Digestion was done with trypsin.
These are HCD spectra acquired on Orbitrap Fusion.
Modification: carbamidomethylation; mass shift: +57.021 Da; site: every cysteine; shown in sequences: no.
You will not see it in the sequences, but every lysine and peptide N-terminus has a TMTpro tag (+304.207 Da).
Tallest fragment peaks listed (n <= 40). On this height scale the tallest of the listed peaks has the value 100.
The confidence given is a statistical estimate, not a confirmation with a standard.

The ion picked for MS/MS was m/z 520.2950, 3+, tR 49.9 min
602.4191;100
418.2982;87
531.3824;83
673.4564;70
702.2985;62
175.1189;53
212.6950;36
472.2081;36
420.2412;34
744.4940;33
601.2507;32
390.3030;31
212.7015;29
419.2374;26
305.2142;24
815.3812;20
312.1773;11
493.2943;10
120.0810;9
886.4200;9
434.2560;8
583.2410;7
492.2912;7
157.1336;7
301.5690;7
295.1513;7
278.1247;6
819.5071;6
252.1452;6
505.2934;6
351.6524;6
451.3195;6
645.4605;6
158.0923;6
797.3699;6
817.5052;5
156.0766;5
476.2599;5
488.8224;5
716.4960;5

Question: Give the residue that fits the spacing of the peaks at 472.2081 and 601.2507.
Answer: Observed difference: 129.0426. Matching residue: glutamate (E). Residue mass: 129.0426.

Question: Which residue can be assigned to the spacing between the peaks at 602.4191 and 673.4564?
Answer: The separation is 71.0373, consistent with alanine (A) at residue mass 71.0371.

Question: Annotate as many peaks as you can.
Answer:
m/z 175.1189: y1 +R
m/z 312.1773: y2 +H
m/z 472.2081: y3 +C
m/z 601.2507: y4 +E
m/z 702.2985: y5 +T
m/z 351.6524: y5++
m/z 815.3812: y6 +L
m/z 886.4200: y7 +A
m/z 418.2982: b1 +I
m/z 531.3824: b2 +L
m/z 602.4191: b3 +A
m/z 673.4564: b4 +A
m/z 744.4940: b5 +A
m/z 158.0923: y1-NH3
m/z 295.1513: y2-NH3
m/z 583.2410: y4-H2O
m/z 797.3699: y6-H2O
m/z 390.3030: a1
m/z 645.4605: a4
m/z 716.4960: a5
m/z 305.2142: cleaved tag

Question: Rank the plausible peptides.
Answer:
  ILAAALTECHR: firm, 99%

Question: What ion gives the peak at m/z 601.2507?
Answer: m/z 601.2507 is due to y4, that is, the last 4 residues (ECHR), charge 1+.

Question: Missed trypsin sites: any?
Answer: Zero.

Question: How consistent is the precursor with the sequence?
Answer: Theory gives m/z 520.2947; the error is then +0.6 ppm.

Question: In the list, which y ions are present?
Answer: y1, y2, y3, y4, y5, y6 and y7.